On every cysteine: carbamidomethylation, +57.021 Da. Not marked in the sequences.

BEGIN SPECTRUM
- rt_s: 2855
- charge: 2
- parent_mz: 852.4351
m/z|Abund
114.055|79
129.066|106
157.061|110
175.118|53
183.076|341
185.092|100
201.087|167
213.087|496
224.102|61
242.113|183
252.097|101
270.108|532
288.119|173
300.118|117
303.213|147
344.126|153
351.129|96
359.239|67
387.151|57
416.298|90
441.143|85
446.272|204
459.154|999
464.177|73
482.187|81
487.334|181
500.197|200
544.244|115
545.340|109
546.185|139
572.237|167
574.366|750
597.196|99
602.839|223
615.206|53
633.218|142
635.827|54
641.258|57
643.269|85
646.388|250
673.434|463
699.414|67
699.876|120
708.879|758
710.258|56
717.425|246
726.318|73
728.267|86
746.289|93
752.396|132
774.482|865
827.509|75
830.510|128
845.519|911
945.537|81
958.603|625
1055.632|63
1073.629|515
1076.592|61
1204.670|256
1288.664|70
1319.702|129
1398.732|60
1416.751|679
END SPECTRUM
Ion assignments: 303.213 is y2; 416.298 is y3; 487.334 is y4; 574.366 is y5; 673.434 is y6; 774.482 is y7; 845.519 is y8; 958.603 is y9; 1073.629 is y10; 1204.670 is y11; 602.839 is y11++; 1319.702 is y12; 1416.751 is y13; 708.879 is y13++; 752.396 is y14++; 114.055 is b1; 201.087 is b2; 288.119 is b3; 500.197 is b5; 827.509 is y8-H2O; 1398.732 is y13-H2O; 699.876 is y13-H2O++; 183.076 is b2-H2O; 270.108 is b3-H2O; 482.187 is b5-H2O; 185.092 is internal SP; 213.087 is internal PD; 300.118 is internal SPD; 344.126 is internal PDM; 387.151 is internal SSPD; 459.154 is internal PDMD; 572.237 is internal PDMDL
Matches: {"[+42.0106]-ASSPDMDLATVSALRK": 0.99}
Modified residues: acetylation on the N-terminus | Monoisotopic mass: 1702.8560 Da | Bonds covered: 14 of 15 | Species: Homo sapiens | Observed mass: 1702.856 Da | Residues whose order the peaks leave open: R15-K16

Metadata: The sample comes from Homo sapiens. Fragmentation = HCD.